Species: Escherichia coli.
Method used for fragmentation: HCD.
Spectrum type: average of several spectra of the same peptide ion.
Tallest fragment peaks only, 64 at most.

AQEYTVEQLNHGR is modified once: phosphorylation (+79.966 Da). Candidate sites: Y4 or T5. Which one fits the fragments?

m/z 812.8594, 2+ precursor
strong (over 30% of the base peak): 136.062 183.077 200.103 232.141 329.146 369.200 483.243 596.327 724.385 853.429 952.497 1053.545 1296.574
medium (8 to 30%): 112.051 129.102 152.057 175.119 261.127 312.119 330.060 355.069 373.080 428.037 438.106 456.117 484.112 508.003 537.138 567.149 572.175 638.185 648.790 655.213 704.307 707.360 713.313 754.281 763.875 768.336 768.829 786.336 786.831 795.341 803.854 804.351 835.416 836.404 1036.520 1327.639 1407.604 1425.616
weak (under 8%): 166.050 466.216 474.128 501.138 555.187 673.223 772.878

Site = Y4; peptide = AQEY(ph)TVEQLNHGR. Ion evidence (b4 at 572.175 and y9 at 1053.545) fits Y4, not T5.

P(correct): 0.99
Peak annotations: 175.119 -> y1, 232.141 -> y2, 369.200 -> y3, 483.243 -> y4, 596.327 -> y5, 724.385 -> y6, 853.429 -> y7, 952.497 -> y8, 1053.545 -> y9, 1296.574 -> y10, 648.790 -> y10++, 1425.616 -> y11, 713.313 -> y11++, 200.103 -> b2, 329.146 -> b3, 572.175 -> b4, 673.223 -> b5, 466.216 -> y4-NH3, 707.360 -> y6-NH3, 835.416 -> y7-H2O, 836.404 -> y7-NH3, 1036.520 -> y9-NH3, 1407.604 -> y11-H2O, 704.307 -> y11-H2O++, 768.336 -> y12-H2O++, 768.829 -> y12-NH3++, 183.077 -> b2-NH3, 312.119 -> b3-NH3, 655.213 -> b5-H2O, 754.281 -> b6-H2O, 763.875 -> precursor-H3PO4++, 803.854 -> precursor-H2O++, 804.351 -> precursor-NH3++, 355.069 -> internal EY(ph)-H2O, 373.080 -> internal EY(ph), 456.117 -> internal EY(ph)T-H2O, 474.128 -> internal EY(ph)T, 501.138 -> internal QEY(ph)